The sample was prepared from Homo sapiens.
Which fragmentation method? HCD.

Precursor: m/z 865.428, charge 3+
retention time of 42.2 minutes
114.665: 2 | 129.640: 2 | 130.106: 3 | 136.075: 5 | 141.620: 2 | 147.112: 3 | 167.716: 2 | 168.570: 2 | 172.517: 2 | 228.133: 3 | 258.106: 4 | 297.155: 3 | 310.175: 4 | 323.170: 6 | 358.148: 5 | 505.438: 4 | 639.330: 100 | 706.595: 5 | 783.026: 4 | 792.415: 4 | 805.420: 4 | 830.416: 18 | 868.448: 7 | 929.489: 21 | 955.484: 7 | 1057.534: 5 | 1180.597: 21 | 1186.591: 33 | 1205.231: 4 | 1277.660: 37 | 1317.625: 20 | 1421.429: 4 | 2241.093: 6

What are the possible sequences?
YGHPVYIVQEMPPQSPANIYYK [99%]

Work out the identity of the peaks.
136.075 is Imm-Y; 147.112 is y1; 228.133 is internal VQ; 258.106 is internal QE; 310.175 is y2; 323.170 is internal PPQ; 358.148 is b3; 639.330 is y11^2; 830.416 is b7; 868.448 is y7; 929.489 is b8; 955.484 is y8; 1057.534 is b9; 1180.597 is y10; 1186.591 is b10; 1277.660 is y11; 1317.625 is b11